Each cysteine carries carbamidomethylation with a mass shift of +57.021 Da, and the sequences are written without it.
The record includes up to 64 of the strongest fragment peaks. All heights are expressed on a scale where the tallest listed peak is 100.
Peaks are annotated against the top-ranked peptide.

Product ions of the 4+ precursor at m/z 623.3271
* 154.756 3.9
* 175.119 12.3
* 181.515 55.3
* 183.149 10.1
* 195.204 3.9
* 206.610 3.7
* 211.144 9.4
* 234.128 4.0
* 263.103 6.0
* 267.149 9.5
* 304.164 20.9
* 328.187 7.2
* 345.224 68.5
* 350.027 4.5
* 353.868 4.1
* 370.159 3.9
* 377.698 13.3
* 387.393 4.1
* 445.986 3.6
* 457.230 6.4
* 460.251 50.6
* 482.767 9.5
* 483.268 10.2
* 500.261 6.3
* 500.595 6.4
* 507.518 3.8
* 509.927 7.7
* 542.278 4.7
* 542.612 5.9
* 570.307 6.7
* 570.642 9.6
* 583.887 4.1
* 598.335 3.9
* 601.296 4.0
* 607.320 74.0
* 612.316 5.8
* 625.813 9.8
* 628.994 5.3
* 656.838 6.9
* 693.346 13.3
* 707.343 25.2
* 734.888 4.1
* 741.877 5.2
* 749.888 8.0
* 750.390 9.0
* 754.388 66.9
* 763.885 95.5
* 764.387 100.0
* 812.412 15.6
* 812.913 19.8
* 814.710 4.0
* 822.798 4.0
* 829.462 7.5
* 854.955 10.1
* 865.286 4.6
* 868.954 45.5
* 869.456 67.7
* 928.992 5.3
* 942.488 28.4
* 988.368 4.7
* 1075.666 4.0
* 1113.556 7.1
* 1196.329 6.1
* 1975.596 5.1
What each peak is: {"175.119": "y1", "183.149": "internal LP-CO", "211.144": "internal LP", "263.103": "internal FD", "304.164": "y5 2+", "328.187": "b3", "345.224": "y3", "377.698": "y6 2+", "457.230": "b4", "460.251": "y4", "482.767": "y8 2+", "483.268": "y8 2+ isotope", "607.320": "y5", "625.813": "b10 2+", "707.343": "b11 2+", "754.388": "y6", "763.885": "b12 2+", "764.387": "b12 2+ isotope", "812.412": "b13 2+", "812.913": "b13 2+ isotope", "868.954": "b14 2+", "869.456": "b14 2+ isotope", "942.488": "b15 2+", "1113.556": "b9"}
Possible sequences:
  VDIEKLDYHHYLPIFFDGIR (0.99)
PTMs: none
Precursor error: +2.0 ppm
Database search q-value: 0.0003
Source protein: Parkin-co-regulated gene product (PACRG, B1B601)
Taxon: Chlamydomonas reinhardtii
Observed mass: 2489.279 Da
Stretches of unproven order: V1-I3, K5-H9, G18-I19

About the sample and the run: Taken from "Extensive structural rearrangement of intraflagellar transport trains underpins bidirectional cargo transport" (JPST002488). The origin of the sample is Chlamydomonas reinhardtii. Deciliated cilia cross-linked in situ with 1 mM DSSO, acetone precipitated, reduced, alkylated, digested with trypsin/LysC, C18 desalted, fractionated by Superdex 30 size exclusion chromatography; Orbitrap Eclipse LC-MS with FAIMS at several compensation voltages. Experimental condition: strain: CC-4422 (dhc1b-3, mt+); genotype: dhc1b-3 temperature-sensitive dynein-2 heavy chain mutant; material: cilia; treatment: 34 °C for 10 hours, in situ DSSO cross-linking; medium: Tris-acetate-phosphate (TAP); extract: DSSO cross-linked peptides, size exclusion chromatography fraction; fraction: SEC B2. The proteins underwent trypsin digestion. The peptides were measured on Orbitrap Eclipse.